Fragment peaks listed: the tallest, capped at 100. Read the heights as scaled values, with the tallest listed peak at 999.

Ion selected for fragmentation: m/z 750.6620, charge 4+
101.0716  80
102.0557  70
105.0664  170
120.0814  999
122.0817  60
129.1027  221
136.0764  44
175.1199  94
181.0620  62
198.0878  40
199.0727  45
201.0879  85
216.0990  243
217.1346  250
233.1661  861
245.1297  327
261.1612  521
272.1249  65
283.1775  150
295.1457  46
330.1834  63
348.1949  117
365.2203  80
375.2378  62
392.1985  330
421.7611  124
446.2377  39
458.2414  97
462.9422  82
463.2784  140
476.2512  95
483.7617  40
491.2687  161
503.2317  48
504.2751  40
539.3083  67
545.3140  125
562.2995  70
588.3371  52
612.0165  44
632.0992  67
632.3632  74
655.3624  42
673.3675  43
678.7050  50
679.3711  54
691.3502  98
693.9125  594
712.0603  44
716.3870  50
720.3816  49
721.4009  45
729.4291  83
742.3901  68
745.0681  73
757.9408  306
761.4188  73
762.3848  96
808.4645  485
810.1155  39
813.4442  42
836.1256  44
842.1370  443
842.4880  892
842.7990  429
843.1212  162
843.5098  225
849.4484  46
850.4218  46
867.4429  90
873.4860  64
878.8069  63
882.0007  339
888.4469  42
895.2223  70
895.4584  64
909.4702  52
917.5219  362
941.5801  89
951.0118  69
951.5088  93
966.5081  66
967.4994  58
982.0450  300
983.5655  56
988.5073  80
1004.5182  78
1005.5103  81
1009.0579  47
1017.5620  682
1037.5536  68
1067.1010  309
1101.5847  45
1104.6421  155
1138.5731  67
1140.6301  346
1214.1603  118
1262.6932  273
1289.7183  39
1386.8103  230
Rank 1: FLSQPFFVAEAFTGAPGKYVPLKESIR
Assignment confidence: 99%
Modifications: none
Chemical formula: C144H215N33O37
Theoretical neutral mass: 2998.5957 Da
Precursor mass error: +7.7 ppm
Neutral mass: 2998.619 Da
Interpreted peaks:
175.1199	y1
375.2378	y3
504.2751	y4
421.7611	y7++
941.5801	y8
1104.6421	y9
1386.8103	y12
693.9125	y12++
462.9422	y12+++
729.4291	y13++
757.9408	y14++
808.4645	y15++
539.3083	y15+++
882.0007	y16++
588.3371	y16+++
917.5219	y17++
612.0165	y17+++
982.0450	y18++
1017.5620	y19++
678.7050	y19+++
1067.1010	y20++
1140.6301	y21++
1214.1603	y22++
1262.6932	y23++
842.1370	y23+++
951.5088	y26+++
261.1612	b2
348.1949	b3
476.2512	b4
720.3816	b6
867.4429	b7
966.5081	b8
1037.5536	b9
873.4860	y16-NH3++
1009.0579	y19-NH3++
330.1834	b3-H2O
458.2414	b4-H2O
849.4484	b7-H2O
850.4218	b7-NH3
233.1661	a2
198.0878	internal SQ-H2O
201.0879	internal AE
216.0990	internal SQ
217.1346	internal PF-CO
245.1297	internal PF
272.1249	internal AEA
283.1775	internal PGK
295.1457	internal FF
392.1985	internal PFF
491.2687	internal PFFV
545.3140	internal PGKYV
691.3502	internal PFFVAE
101.0716	immonium Q
102.0557	immonium E
120.0814	immonium F
136.0764	immonium Y

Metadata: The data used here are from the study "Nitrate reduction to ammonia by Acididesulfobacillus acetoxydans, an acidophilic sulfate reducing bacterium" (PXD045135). Derived from Acididesulfobacillus acetoxydans. Proteins were cut into peptides with trypsin. Fragmentation was carried out by HCD, with Orbitrap Exploris 480 as the instrument.